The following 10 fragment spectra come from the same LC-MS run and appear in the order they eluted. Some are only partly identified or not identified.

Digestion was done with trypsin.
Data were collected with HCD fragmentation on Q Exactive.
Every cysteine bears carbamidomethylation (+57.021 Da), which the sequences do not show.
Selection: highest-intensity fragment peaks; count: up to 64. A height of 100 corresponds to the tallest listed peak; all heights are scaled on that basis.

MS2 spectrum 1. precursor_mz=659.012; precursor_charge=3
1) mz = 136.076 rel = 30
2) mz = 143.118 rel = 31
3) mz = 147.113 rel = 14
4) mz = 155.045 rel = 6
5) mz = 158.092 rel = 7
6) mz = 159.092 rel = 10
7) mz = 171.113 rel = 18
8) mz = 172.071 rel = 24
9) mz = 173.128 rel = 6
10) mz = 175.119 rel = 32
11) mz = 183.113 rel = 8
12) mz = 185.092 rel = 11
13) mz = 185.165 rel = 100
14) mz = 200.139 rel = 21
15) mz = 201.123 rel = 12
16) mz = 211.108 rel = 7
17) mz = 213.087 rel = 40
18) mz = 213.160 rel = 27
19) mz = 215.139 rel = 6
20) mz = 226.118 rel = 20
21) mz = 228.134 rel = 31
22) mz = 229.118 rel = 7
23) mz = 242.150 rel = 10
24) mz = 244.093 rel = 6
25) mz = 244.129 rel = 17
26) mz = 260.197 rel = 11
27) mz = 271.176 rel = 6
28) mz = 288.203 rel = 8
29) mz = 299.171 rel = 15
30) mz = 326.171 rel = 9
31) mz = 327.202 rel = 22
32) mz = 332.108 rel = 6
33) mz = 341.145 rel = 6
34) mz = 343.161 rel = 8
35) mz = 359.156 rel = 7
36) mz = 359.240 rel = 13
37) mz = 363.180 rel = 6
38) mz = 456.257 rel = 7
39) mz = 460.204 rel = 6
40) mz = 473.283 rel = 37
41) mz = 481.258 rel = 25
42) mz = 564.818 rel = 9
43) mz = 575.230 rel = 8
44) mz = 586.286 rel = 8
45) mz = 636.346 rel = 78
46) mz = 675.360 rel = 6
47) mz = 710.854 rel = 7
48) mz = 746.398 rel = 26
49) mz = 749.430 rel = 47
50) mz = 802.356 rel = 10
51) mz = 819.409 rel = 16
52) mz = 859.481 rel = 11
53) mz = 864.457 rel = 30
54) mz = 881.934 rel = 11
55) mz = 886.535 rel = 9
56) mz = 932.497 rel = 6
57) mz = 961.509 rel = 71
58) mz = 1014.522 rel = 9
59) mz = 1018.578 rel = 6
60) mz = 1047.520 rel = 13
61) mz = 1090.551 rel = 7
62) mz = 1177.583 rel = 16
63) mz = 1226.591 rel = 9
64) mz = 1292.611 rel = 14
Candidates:
1) VINLDKDSEPDIYNAIR (likely)
Observed mass: 1974.014 Da
Peak annotations: {"immonium Y": 136.076, "y1-NH3": 158.092, "y1": 175.119, "int. PD-CO": 185.092, "a2": 185.165, "int. IN-CO": 200.139, "int. LD-CO": 201.123, "int. PD": 213.087, "b2": 213.160, "int. IN": 228.134, "int. LD": 229.118, "int. DK": 244.129, "y2-NH3": 271.176, "y2": 288.203, "int. NAI": 299.171, "int. PDI": 326.171, "b3": 327.202, "int. DSE": 332.108, "int. NLD": 343.161, "int. DKD": 359.156, "y3": 359.240, "y4-NH3": 456.257, "int. KDSE": 460.204, "y4": 473.283, "y8++": 481.258, "y5": 636.346, "y12++": 710.854, "y6": 749.430, "y7": 864.457, "y15++": 881.934, "y8": 961.509, "y9": 1090.551, "y10": 1177.583, "b11": 1226.591, "y11": 1292.611}

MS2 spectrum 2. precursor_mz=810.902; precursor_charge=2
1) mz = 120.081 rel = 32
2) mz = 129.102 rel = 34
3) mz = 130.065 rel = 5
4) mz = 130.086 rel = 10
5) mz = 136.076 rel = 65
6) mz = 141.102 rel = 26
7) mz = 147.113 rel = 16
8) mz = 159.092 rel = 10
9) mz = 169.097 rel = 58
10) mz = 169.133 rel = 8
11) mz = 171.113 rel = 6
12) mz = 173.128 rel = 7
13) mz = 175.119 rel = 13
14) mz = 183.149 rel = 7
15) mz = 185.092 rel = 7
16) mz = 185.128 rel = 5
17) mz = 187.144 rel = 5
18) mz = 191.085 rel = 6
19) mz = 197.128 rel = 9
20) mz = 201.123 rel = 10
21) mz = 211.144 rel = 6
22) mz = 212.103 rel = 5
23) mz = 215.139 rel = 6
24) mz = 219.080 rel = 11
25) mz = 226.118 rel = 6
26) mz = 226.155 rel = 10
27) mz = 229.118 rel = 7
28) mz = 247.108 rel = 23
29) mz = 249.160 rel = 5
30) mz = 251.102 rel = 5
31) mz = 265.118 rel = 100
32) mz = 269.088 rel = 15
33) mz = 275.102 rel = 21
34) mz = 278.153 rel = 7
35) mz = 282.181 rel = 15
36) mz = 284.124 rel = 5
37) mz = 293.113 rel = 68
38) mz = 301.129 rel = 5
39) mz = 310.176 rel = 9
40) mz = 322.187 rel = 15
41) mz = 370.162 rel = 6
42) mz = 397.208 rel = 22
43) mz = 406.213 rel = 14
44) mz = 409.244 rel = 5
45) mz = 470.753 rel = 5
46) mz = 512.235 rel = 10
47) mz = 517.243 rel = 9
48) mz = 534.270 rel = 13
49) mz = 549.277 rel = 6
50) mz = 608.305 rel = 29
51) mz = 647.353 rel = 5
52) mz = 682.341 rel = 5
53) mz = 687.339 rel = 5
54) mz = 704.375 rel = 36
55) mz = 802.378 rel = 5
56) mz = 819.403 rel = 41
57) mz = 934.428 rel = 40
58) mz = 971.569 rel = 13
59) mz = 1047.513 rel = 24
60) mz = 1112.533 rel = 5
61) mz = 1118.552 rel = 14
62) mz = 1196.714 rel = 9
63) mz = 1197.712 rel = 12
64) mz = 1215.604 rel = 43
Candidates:
1) EYIPAIDN[Deamidated]GIQGAMK (near certain)
Formula: C71H113N17O24S | Observed mass: 1619.789 Da
Peak annotations: {"y1-H2O": 129.102, "y1-NH3": 130.086, "immonium Y": 136.076, "int. PA-CO": 141.102, "y1": 147.113, "int. PA": 169.097, "int. GI": 171.113, "int. IP-CO": 183.149, "int. AI": 185.128, "int. ID-CO": 201.123, "int. IP": 211.144, "int. ID": 229.118, "a2": 265.118, "b2-H2O": 275.102, "y2": 278.153, "int. IPA": 282.181, "b2": 293.113, "int. PAID": 397.208, "y4": 406.213, "int. PAIDN[Deamidated]": 512.235, "y5-NH3": 517.243, "y5": 534.270, "y12++": 608.305, "y6": 647.353, "y7": 704.375, "y8": 819.403, "y9": 934.428, "y10": 1047.513, "y11": 1118.552}

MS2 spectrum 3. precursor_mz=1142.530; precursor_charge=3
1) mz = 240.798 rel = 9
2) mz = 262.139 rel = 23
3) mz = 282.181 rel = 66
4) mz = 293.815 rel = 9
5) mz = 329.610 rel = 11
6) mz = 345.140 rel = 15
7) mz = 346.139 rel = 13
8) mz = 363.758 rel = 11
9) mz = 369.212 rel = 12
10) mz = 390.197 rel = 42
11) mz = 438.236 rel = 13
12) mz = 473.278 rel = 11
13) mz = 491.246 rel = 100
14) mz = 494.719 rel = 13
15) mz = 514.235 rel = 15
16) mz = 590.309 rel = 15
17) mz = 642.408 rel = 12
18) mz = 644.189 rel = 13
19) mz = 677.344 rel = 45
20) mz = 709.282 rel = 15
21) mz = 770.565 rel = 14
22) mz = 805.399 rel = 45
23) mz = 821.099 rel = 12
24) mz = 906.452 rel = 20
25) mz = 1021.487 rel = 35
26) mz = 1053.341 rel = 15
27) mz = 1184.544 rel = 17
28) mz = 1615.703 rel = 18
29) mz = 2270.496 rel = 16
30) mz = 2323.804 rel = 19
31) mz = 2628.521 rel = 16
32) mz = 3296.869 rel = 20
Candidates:
1) SFSGDNTPLYVVDGM[Oxidation]PIASSADYDTGASVTGADK at M+1 (very likely)
Formula: C146H222N36O57S | Observed mass: 3424.568 Da (M+1 peak)
Peak annotations: {"y2": 262.139, "int. PIA": 282.181, "int. DTGA": 345.140, "int. PIAS": 369.212, "y4": 390.197, "int. PLYV": 473.278, "y5": 491.246, "y6": 590.309, "y7": 677.344, "b7": 709.282, "y9": 805.399, "y10": 906.452, "y11": 1021.487, "y12": 1184.544, "y17": 1615.703}

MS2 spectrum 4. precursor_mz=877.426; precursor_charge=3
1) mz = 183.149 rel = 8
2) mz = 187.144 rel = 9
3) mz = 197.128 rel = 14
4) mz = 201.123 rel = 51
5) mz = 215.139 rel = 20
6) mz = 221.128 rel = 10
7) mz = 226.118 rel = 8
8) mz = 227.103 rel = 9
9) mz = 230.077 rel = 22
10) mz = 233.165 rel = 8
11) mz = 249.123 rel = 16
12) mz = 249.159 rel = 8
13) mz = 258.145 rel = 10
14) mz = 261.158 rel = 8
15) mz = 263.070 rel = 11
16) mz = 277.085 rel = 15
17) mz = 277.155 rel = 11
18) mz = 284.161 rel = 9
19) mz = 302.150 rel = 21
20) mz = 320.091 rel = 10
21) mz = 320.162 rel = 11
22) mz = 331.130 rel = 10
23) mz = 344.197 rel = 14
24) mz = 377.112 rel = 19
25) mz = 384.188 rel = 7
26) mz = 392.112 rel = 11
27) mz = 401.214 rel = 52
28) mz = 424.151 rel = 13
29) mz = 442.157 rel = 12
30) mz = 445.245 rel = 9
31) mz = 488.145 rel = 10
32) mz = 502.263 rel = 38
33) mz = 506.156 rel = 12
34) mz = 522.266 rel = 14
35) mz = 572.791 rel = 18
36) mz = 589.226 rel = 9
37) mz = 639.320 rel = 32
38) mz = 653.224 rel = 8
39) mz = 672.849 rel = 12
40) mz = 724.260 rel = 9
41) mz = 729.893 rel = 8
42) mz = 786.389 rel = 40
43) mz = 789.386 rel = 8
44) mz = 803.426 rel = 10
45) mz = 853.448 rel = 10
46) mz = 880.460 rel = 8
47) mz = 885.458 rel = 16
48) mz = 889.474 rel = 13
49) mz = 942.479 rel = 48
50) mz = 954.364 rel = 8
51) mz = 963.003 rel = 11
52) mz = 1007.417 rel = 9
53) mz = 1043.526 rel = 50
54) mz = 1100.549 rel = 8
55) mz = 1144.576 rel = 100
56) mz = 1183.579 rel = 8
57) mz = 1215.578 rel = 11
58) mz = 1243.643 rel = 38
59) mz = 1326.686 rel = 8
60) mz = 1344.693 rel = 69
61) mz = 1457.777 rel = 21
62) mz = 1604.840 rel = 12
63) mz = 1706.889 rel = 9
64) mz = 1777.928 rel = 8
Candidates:
1) TVGGDM[Oxidation]EFATFITVTTGVFHTPER at M+1 (near certain)
Formula: C117H177N29O38S | Observed mass: 2629.256 Da (M+1 peak)
Peak annotations: {"int. IT-CO": 187.144, "int. IT-H2O": 197.128, "b2": 201.123, "int. IT": 215.139, "int. TF-CO": 221.128, "int. PE": 227.103, "int. GGD": 230.077, "int. FI-CO": 233.165, "int. TF": 249.123, "b3": 258.145, "int. FI": 261.158, "int. DM[Oxidation]": 263.070, "int. M[Oxidation]E": 277.085, "int. GDM[Oxidation]": 320.091, "y5++": 320.162, "int. GGDM[Oxidation]": 377.112, "y3-NH3": 384.188, "int. DM[Oxidation]E": 392.112, "y3": 401.214, "int. M[Oxidation]EF": 424.151, "y4": 502.263, "y9++": 522.266, "y10++": 572.791, "y5": 639.320, "y12++": 672.849, "y6": 786.389, "y15++": 853.448, "y16-NH3++": 880.460, "y7": 885.458, "y8": 942.479, "b10-H2O": 1007.417, "y9": 1043.526, "y19++": 1100.549, "y10": 1144.576, "y11": 1243.643, "y12-H2O": 1326.686, "y12": 1344.693, "y13": 1457.777, "y14": 1604.840}

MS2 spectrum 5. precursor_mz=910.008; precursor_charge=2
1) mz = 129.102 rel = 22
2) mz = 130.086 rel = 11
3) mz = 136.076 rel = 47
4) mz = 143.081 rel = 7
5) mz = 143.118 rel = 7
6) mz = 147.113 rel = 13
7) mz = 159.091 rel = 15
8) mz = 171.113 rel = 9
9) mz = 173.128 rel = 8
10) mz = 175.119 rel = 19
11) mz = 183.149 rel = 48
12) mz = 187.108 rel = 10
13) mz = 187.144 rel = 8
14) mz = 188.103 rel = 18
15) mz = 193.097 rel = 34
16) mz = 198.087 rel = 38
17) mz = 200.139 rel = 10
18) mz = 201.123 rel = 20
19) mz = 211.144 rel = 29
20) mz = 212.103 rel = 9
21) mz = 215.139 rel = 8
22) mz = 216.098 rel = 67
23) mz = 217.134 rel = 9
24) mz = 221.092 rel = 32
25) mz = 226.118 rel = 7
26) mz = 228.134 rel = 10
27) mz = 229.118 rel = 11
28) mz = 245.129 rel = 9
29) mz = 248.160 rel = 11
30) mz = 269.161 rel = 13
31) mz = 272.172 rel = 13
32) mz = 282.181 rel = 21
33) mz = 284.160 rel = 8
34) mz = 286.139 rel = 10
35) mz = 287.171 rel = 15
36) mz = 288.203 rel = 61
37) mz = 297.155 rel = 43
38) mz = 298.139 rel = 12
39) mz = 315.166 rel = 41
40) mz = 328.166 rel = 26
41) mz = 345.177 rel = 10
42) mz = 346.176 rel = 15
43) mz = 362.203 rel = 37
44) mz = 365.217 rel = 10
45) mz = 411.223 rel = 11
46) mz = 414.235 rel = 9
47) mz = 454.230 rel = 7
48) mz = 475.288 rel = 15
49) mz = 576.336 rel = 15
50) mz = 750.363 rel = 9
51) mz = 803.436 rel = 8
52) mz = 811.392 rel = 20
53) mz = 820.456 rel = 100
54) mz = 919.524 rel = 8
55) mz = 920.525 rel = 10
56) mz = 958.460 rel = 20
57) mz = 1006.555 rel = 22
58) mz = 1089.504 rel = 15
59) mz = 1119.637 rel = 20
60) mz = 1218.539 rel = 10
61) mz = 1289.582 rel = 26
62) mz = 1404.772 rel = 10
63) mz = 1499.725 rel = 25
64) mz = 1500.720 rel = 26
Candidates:
1) NTVVDGILSVPFTINTK at M+1 (near certain)
Formula: C82H136N20O26 | Observed mass: 1818.001 Da (M+1 peak)
Peak annotations: {"y1-H2O": 129.102, "y1-NH3": 130.086, "int. GI-CO": 143.118, "y1": 147.113, "int. GI": 171.113, "int. TV-CO": 173.128, "int. SV": 187.108, "int. TI-CO": 187.144, "a2": 188.103, "b2-H2O": 198.087, "int. IN-CO": 200.139, "int. TV": 201.123, "int. TI": 215.139, "b2": 216.098, "int. PF-CO": 217.134, "int. IN": 228.134, "int. PF": 245.129, "y2": 248.160, "int. SVP": 284.160, "int. DGI": 286.139, "a3": 287.171, "b3-H2O": 297.155, "b3-NH3": 298.139, "b3": 315.166, "int. PFT-H2O": 328.166, "y3-NH3": 345.177, "int. PFT": 346.176, "y3": 362.203, "b4": 414.235, "y4": 475.288, "y5": 576.336, "y7-NH3": 803.436, "y7": 820.456, "y8": 919.524, "y8 M+1": 920.525, "y9": 1006.555, "y10": 1119.637, "y13": 1404.772}

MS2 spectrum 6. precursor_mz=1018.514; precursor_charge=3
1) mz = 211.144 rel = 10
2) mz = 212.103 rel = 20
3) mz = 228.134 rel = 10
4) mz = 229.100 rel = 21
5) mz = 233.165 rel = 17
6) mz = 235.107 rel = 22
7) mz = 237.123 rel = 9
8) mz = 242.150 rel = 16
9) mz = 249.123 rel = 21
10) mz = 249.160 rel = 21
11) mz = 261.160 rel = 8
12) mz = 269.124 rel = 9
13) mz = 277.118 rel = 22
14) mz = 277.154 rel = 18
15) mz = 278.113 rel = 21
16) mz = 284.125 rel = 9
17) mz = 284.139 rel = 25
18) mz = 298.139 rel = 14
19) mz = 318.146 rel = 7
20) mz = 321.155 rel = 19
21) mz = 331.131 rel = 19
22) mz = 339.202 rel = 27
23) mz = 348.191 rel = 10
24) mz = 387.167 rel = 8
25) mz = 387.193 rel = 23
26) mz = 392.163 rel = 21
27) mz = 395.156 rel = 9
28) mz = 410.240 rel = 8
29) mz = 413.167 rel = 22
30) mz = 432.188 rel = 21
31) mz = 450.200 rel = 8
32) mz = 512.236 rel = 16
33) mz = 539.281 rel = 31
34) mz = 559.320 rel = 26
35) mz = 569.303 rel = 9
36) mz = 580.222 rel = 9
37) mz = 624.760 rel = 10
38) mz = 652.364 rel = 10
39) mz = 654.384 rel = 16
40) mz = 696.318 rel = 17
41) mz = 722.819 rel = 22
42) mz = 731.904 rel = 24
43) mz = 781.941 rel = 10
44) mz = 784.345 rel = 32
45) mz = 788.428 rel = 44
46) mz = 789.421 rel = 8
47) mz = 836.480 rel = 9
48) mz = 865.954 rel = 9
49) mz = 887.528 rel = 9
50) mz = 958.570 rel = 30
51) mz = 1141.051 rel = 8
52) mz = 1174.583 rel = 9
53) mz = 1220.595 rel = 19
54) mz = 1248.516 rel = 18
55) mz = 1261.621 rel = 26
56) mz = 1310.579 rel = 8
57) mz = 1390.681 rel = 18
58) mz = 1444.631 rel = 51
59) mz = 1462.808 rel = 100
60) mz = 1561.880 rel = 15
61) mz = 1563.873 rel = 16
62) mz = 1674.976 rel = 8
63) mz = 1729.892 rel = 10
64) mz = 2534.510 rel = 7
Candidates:
1) YGGATYW[Oxidation]DTEAFIVPMYLAVTKPSVTR at M+1 (very likely)
Formula: C142H210N32O41S | Observed mass: 3052.520 Da (M+1 peak)
Peak annotations: {"b3": 278.113, "int. YLA": 348.191, "int. PMY": 392.163, "b5-H2O": 432.188, "b5": 450.200, "y5": 559.320, "y13++": 731.904, "y8": 887.528, "y9": 958.570, "y13": 1462.808, "y14": 1561.880, "y15": 1674.976}

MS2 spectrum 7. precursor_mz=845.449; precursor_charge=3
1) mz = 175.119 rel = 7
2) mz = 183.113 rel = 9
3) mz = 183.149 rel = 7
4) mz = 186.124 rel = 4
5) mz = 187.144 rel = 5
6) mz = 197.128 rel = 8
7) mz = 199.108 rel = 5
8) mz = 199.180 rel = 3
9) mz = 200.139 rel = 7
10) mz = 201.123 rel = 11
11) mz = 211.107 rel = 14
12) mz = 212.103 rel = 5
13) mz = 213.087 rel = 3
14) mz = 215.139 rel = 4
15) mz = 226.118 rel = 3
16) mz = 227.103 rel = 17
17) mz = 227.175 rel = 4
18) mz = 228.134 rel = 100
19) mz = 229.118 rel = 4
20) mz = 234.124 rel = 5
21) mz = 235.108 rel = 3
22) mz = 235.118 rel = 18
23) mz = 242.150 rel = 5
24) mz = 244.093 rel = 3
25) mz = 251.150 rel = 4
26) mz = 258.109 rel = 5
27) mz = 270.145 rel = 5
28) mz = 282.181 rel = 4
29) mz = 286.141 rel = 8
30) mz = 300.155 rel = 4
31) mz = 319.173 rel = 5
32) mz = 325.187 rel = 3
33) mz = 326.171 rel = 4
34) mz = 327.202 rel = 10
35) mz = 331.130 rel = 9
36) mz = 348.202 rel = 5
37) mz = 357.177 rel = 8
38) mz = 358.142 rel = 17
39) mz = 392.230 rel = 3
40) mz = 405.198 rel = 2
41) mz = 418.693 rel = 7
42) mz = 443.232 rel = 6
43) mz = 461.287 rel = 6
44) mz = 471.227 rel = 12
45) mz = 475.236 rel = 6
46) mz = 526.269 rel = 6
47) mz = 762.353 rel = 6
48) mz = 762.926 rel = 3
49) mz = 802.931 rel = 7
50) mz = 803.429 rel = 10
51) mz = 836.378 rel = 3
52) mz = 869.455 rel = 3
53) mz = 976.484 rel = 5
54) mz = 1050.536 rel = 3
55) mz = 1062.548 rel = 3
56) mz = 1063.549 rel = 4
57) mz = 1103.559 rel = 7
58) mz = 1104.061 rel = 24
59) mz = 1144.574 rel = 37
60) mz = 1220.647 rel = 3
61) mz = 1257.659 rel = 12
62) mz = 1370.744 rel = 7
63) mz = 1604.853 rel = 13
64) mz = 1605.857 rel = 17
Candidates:
1) INVPEMIMPHLLPATLWQESGR at M+2 (very likely)
Formula: C114H182N30O31S2 | Observed mass: 2533.325 Da (M+2 peak)
Peak annotations: {"y1": 175.119, "int. TL-CO": 187.144, "int. VP": 197.128, "int. PE-CO": 199.108, "int. LL-CO": 199.180, "a2": 200.139, "b2-NH3": 211.107, "int. TL": 215.139, "int. PE": 227.103, "int. LL": 227.175, "b2": 228.134, "int. PH": 235.118, "int. HL": 251.150, "int. QE": 258.109, "int. PAT": 270.145, "int. LPA": 282.181, "y3": 319.173, "int. VPE": 326.171, "b3": 327.202, "int. PHL": 348.202, "int. PEM": 358.142, "int. PHLL": 461.287, "int. PEMI": 471.227, "y6": 762.353, "y14++": 802.931, "y14++ M+1": 803.429, "y8": 976.484, "y19++": 1103.559, "y19++ M+1": 1104.061, "y10": 1144.574, "y11": 1257.659, "y12": 1370.744, "y14": 1604.853, "y14 M+1": 1605.857}

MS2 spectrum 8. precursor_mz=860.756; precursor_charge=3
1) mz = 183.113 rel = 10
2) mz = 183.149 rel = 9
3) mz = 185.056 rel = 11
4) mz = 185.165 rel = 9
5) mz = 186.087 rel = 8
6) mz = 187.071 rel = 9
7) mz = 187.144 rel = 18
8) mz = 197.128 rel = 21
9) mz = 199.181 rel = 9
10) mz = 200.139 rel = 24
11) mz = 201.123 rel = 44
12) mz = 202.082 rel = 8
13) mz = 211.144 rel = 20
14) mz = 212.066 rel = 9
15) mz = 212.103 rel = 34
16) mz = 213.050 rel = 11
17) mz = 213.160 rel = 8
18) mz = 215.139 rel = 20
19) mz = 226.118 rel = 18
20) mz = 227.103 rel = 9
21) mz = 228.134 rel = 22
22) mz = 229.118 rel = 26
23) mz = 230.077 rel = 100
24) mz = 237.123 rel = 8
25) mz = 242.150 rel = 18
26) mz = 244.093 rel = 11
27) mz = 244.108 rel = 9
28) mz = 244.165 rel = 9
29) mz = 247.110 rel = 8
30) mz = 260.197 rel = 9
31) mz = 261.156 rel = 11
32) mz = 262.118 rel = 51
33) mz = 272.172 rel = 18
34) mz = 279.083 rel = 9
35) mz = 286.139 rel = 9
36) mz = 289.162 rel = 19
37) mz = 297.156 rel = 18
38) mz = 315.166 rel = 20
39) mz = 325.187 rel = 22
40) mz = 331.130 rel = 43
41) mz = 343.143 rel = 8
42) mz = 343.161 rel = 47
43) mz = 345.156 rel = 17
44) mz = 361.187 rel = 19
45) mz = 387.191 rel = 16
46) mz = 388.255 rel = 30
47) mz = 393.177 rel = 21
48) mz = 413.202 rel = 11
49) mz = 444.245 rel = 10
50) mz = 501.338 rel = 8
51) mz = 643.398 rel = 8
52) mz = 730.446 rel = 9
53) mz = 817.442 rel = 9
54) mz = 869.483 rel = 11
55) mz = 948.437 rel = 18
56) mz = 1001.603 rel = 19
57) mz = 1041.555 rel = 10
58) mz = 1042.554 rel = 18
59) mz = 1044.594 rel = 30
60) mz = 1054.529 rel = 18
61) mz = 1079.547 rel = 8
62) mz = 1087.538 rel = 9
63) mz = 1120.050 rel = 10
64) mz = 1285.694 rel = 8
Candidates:
1) DNIMMVEGEMKEVSEQDLIGALK at M+1 (toss-up)
Observed mass: 2579.246 Da (M+1 peak)
Peak annotations: {"a2": 202.082, "b2-H2O": 212.066, "b2-NH3": 213.050, "b2": 230.077, "int. IGA": 242.150, "y2": 260.197, "int. VEG": 286.139, "a3": 315.166, "b3": 343.161, "y4": 388.255, "int. KEVS": 444.245, "y5": 501.338}

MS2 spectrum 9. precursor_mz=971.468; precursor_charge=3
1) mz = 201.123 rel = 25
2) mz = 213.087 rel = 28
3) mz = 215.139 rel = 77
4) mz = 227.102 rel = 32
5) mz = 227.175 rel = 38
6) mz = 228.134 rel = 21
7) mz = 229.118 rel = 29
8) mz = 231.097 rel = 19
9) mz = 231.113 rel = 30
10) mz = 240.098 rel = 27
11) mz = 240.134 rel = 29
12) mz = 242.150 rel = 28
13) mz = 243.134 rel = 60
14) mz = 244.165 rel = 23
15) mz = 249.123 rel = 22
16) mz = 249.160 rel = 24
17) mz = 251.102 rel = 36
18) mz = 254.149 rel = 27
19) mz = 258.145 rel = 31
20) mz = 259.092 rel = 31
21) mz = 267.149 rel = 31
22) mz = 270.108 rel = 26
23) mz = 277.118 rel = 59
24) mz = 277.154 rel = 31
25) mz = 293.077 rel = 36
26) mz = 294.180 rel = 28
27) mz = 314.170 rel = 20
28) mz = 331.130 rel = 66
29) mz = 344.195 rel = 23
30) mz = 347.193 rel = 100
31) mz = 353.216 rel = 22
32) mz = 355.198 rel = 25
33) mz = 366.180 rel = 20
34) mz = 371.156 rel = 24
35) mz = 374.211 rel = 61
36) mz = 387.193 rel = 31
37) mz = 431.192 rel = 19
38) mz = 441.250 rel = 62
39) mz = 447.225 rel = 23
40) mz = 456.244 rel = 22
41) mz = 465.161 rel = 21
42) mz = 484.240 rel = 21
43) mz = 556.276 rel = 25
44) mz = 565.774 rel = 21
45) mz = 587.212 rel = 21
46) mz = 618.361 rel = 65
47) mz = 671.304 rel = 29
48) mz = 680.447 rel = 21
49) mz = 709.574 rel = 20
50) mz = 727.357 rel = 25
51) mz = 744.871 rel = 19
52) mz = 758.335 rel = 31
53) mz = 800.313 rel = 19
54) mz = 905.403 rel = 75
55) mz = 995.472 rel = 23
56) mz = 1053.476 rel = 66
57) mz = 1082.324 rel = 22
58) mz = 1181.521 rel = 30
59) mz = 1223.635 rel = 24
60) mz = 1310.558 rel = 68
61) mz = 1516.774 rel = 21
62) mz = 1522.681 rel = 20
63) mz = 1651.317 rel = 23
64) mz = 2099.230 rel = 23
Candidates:
1) LIM[Oxidation]TPEKELEGETIEEFFSDDFFK at M+2 (very likely)
Formula: C133H196N26O45S | Observed mass: 2911.382 Da (M+2 peak)
Peak annotations: {"b2": 227.175, "y2-NH3": 277.154, "y2": 294.180, "int. PEK": 355.198, "y6-NH3++": 371.156, "b3": 374.211, "y3": 441.250, "int. TPEK": 456.244, "int. FSDD": 465.161, "int. PEKE": 484.240, "y4": 556.276, "y5": 671.304, "y6": 758.335, "y7": 905.403, "y9": 1181.521, "y10": 1310.558}

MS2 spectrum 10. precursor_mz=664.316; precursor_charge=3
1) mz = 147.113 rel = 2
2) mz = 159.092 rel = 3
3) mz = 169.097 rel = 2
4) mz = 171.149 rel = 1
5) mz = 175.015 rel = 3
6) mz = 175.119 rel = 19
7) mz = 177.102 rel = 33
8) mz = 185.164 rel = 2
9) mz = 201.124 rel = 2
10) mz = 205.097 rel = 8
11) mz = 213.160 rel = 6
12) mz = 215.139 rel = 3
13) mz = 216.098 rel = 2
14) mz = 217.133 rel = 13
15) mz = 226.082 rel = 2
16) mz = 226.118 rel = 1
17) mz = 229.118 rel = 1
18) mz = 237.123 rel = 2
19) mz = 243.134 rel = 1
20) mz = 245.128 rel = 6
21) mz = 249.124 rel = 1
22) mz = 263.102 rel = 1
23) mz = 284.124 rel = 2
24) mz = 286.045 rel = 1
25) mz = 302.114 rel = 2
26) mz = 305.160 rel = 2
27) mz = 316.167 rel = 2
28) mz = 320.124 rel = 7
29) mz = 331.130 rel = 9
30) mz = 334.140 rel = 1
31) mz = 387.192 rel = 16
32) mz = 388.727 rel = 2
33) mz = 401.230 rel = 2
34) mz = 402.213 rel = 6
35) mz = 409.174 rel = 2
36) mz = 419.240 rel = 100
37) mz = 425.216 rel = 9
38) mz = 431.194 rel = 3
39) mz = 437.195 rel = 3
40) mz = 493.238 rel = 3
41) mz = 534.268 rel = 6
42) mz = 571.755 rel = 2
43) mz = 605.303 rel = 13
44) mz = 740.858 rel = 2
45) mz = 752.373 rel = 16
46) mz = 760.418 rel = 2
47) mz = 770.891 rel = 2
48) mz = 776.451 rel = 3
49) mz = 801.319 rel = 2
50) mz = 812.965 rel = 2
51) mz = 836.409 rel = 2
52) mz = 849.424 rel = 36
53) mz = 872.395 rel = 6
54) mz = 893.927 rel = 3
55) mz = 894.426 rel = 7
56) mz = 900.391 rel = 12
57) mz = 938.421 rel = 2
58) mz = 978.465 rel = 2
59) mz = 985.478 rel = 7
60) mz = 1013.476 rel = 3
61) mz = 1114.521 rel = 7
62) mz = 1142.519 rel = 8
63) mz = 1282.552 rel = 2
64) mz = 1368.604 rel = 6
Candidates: unassigned
Observed mass: 1989.926 Da